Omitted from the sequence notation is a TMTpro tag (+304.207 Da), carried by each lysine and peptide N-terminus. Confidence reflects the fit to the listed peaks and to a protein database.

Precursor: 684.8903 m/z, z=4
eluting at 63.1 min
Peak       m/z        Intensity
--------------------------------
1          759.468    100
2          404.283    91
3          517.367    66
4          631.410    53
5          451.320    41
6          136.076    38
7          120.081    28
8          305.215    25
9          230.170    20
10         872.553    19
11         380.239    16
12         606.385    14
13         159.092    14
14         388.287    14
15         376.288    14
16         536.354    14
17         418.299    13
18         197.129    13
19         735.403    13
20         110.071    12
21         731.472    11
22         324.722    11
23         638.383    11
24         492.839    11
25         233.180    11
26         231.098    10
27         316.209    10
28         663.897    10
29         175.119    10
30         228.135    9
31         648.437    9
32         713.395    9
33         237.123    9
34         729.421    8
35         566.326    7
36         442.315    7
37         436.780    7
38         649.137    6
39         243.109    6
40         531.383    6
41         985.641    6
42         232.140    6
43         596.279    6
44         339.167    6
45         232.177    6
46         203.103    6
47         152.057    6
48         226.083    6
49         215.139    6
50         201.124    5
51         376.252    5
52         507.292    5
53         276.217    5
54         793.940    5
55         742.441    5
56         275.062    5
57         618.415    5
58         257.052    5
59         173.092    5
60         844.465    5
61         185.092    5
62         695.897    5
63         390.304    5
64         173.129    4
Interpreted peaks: {"y(1)": 451.320, "y(2)++": 442.315, "y(3)++": 492.839, "y(4)++": 536.354, "y(6)++": 638.383, "y(7)++": 695.897, "b(1)": 404.283, "b(2)": 517.367, "b(3)": 631.410, "b(4)": 759.468, "b(5)": 872.553, "b(6)": 985.641, "y(6)-CH4SO++": 606.385, "y(7)-CH4SO++": 663.897, "b(4)-NH3": 742.441, "a(1)": 376.288, "a(4)": 731.472, "internal LT-H2O": 197.129, "internal TE-CO": 203.103, "internal LT": 215.139, "internal IN": 228.135, "internal TE": 231.098, "internal NQ": 243.109, "cleaved tag": 305.215}
Shortlist:
- VINQILTEMDGM[Oxidation]STKK | 0.98
Mods: oxidation on M12
Error: -2.3 ppm
Matched intensity: 60%
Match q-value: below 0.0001
Species: Homo sapiens
Observed mass: 2735.532 Da
Order not fixed by the main ion series: T7-M9, G11-M12

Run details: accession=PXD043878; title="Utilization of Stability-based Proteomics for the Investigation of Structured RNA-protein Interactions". The biological material was derived from Homo sapiens. The sample: strain: LNCaP; material: nuclear lysate. Proteolysis: trypsin. Peptides were fragmented with HCD and the spectra were recorded on Orbitrap Exploris 480.